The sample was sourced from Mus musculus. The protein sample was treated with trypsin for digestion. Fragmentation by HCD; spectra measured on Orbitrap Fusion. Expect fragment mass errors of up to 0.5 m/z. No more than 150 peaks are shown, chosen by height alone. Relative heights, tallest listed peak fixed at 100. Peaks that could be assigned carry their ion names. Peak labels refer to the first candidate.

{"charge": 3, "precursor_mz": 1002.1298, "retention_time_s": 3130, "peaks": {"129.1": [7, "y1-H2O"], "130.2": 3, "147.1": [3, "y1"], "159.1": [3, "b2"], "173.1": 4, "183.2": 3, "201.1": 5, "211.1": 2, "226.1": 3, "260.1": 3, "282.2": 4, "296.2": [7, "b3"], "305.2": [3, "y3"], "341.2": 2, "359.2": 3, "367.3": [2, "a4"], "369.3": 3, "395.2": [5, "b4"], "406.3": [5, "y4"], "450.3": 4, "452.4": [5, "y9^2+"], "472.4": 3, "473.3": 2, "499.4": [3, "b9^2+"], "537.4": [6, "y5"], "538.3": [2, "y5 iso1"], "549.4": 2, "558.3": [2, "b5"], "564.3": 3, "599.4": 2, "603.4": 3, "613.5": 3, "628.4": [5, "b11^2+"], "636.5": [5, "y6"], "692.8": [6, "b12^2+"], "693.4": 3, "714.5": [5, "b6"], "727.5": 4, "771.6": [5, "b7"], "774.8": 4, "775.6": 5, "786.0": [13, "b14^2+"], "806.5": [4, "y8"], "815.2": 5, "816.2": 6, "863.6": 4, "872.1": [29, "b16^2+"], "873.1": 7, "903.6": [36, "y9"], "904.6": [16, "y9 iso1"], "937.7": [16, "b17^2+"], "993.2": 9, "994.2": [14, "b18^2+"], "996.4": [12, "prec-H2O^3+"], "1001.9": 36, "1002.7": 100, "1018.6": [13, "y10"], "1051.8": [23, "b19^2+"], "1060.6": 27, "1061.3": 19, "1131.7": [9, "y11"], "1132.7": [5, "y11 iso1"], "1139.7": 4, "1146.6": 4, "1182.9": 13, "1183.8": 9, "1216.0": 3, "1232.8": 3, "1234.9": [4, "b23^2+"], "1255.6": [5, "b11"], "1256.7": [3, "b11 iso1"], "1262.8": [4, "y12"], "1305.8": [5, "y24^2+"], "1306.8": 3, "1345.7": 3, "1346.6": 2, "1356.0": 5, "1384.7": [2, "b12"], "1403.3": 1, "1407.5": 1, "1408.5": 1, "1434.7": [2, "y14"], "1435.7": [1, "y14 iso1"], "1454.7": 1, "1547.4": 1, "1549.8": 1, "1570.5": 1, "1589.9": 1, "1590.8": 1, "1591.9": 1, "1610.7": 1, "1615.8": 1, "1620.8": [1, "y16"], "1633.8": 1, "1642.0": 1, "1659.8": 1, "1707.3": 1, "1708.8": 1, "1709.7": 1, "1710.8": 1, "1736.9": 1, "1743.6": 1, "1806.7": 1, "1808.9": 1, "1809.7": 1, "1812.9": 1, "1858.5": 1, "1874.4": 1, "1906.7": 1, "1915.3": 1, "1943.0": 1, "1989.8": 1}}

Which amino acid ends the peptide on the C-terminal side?
Residue: lysine (K).

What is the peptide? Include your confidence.
GTHVYRGPEEEEGEGDMLDPGLVMTGTK - 99%

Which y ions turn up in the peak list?
y1, y3, y4, y5, y6, y8, y9, y10, y11, y12, y14, y16 and y24.

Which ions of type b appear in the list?
b2, b3, b4, b5, b6, b7, b9, b11, b12, b14, b16, b17, b18, b19 and b23.

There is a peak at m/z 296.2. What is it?
The identity of the m/z 296.2 peak is b3: the first 3 residues (GTH), charge 1+.